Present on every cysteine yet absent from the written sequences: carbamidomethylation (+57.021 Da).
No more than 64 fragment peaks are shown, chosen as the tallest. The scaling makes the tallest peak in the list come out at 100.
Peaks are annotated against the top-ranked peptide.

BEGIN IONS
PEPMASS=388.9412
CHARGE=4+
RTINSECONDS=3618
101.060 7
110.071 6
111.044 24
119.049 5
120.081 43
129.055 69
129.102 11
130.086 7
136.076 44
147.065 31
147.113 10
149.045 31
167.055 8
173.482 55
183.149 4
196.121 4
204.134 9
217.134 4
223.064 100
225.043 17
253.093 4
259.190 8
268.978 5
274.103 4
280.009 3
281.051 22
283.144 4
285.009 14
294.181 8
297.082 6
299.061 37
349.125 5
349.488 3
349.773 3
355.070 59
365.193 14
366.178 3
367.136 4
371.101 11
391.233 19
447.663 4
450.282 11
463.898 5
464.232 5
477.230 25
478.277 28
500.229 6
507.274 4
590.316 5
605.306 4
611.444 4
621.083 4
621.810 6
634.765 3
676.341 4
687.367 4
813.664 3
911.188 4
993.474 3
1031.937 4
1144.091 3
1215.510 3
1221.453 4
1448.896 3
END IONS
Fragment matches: 147.113 -> y1, 294.181 -> y2, 391.233 -> y3, 196.121 -> y3^2, 507.274 -> y8^2, 621.810 -> y10^2, 463.898 -> y11^3, 129.102 -> y1-18, 130.086 -> y1-17, 283.144 -> a2, 110.071 -> H immonium, 120.081 -> F immonium, 136.076 -> Y immonium, 464.232 -> y11^3 13C
Peptide candidates:
- YFNDHLDKEPFK	99%
Calculated mass: 1551.7358 Da
Error: -0.1 ppm
Backbone bonds with an ion: 6 of 11
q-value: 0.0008
From protein: Uncharacterized protein (CHLRE_03g206550v5, A8IX81)
Organism: Chlamydomonas reinhardtii
Order not shown by the fragments: N3-D4, H5-E9

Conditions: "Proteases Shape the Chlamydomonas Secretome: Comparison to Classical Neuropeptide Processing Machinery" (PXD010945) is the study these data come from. The sample comes from Chlamydomonas reinhardtii. Sample conditions: material: soluble secretome of mating gametes; extract: SDS-PAGE gel slice, tryptic digest. Proteolysis was carried out with trypsin. Spectra from Orbitrap Fusion, fragmentation method HCD.